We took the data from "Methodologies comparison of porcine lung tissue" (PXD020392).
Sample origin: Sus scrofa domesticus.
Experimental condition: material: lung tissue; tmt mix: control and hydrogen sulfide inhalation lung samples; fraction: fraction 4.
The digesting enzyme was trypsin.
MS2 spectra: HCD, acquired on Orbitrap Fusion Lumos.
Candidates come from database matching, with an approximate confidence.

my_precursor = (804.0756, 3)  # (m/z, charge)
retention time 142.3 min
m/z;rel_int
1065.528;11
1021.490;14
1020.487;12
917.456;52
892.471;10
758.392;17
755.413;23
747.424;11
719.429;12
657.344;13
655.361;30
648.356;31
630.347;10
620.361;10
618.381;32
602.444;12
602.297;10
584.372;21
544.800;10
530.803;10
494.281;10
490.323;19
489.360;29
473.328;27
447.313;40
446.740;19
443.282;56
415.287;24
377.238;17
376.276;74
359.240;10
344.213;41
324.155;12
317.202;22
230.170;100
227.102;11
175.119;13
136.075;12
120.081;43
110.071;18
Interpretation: (+229.16)-NVPDFDFPPEFYEHAK(+229.16) (very likely)
Theoretical neutral mass: 2409.2047 Da | Precursor error: +0.1 ppm | Backbone bonds with an ion: 7 of 15 | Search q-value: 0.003 | Observed mass: 2409.205 Da
Ions assigned: 110.07 is H immonium; 120.08 is F immonium; 136.08 is Y immonium; 227.10 is PE internal; 230.17 is intact tag; 324.16 is PPE internal; 344.21 is b1; 376.28 is y1; 415.29 is a2; 443.28 is b2; 447.31 is y2; 584.37 is y3; 655.36 is b4; 917.46 is b6